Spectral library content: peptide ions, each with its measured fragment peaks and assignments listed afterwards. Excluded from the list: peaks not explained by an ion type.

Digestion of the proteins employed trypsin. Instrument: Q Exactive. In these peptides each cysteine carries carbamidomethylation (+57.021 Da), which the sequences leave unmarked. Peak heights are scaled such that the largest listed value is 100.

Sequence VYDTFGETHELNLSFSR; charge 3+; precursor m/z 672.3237
	136.076   100 (Imm-Y)
	235.144   37 (a2)
	1102.564   35 (y9)
	965.508   33 (y8)
	120.081   31 (Imm-F)
	836.463   29 (y7)
	1203.613   22 (y10)
	1389.668   20 (y12)
	110.072   19 (Imm-H)
	723.379   13 (y6)
	175.120   12 (y1)
	496.253   10 (y4)
	239.114   8 (internal-TH)
	279.098   8 (internal-YD)
	609.338   7 (y5)
	217.083   7 (internal-DT)
	221.129   6 (internal-TF-CO)
	263.140   5 (b2)
	1752.820   5 (y15)
	1536.748   5 (y13)
	947.496   4 (y8-H2O)
	819.398   4 (y14²⁺)
	189.088   4 (internal-DT-CO)
	187.072   4 (internal-GE)
	267.109   4 (internal-HE)
	409.219   3 (y3)
	245.125   3 (b2-H2O)
	368.157   3 (internal-ETH)
	173.129   3 (internal-LS-CO)
	201.124   3 (internal-LS)
	251.103   3 (internal-YD-CO)
	200.139   3 (internal-LN-CO)
	158.093   2 (y1-NH3)
	207.113   2 (internal-SF-CO)
	205.098   2 (internal-FG)
	249.124   2 (internal-TF)
	262.152   2 (y2)
	228.135   2 (internal-LN)
	425.179   2 (internal-GETH)
	199.072   2 (internal-DT-H2O)
	380.147   2 (internal-YDT)
	706.351   2 (y6-NH3)
	1085.537   2 (y9-NH3)
	159.077   2 (internal-GE-CO)
	1332.646   2 (y11)
	306.146   1 (internal-TFG)
	494.235   1 (internal-HELN)
	112.087   1 (Imm-R-NH3)
	350.145   1 (internal-ETH-H2O)
	235.109   1 (internal-SF)
	421.173   1 (internal-DTFG)
	877.415   1 (b15²⁺)
Probability correct: 99%

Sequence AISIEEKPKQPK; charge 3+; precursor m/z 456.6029
	129.103   100 (y1-H2O)
	157.134   79 (a2)
	226.156   33 (y2-H2O)
	597.374   30 (y5)
	244.166   26 (y2)
	354.214   21 (y3-H2O)
	1183.666   18 (y10)
	147.113   15 (y1)
	102.056   12 (Imm-E)
	130.087   10 (y1-NH3)
	983.545   10 (y8)
	185.129   8 (b2)
	101.071   8 (Imm-Q)
	254.150   7 (b3-H2O)
	965.536   6 (y8-H2O)
	725.467   6 (y6)
	355.198   5 (y3-NH3)
	101.108   4 (Imm-K)
	854.510   3 (y7)
	372.224   3 (y3)
	330.167   3 (internal-SIE)
	492.281   2 (y8²⁺)
	483.773   2 (y8-NH3²⁺)
Probability correct: 99%

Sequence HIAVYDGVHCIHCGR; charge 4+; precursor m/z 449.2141
	110.072   100 (Imm-H)
	136.076   44 (Imm-Y)
	251.151   15 (b2)
	175.119   10 (y1)
	223.156   10 (a2)
	133.043   6 (Imm-C(cam))
	411.183   6 (internal-HCI)
	304.176   4 (b3-H2O)
	802.343   4 (y6)
	642.315   3 (y5)
	392.171   3 (y3)
	265.118   2 (y4²⁺)
	470.206   2 (y7²⁺)
	529.232   2 (y4)
	322.189   2 (b3)
	421.260   1 (b4)
	232.141   1 (y2)
Probability correct: 99%

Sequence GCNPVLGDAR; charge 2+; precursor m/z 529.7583
	246.157   100 (y2)
	727.412   75 (y7)
	218.060   31 (b2)
	175.120   22 (y1)
	418.206   21 (y4)
	841.460   20 (y8)
	169.134   19 (internal-PV-CO)
	630.358   17 (y6)
	197.130   13 (internal-PV)
	190.065   10 (a2)
	158.093   8 (y1-NH3)
	229.130   7 (y2-NH3)
	311.172   6 (internal-NPV)
	212.103   4 (internal-NP)
	112.087   4 (Imm-R-NH3)
	275.081   3 (internal-CN)
	364.209   3 (y7²⁺)
	332.103   3 (b3)
	361.183   3 (y3)
	710.385   3 (y7-NH3)
	310.213   3 (internal-PVL)
	514.261   2 (y5-NH3)
	286.142   2 (internal-LGD)
	401.176   2 (y4-NH3)
	187.071   2 (internal-DA)
	709.397   2 (y7-H2O)
	482.263   2 (internal-PVLGD)
	511.198   1 (b5-NH3)
	412.128   1 (b4-NH3)
	315.076   1 (b3-NH3)
Probability correct: 99%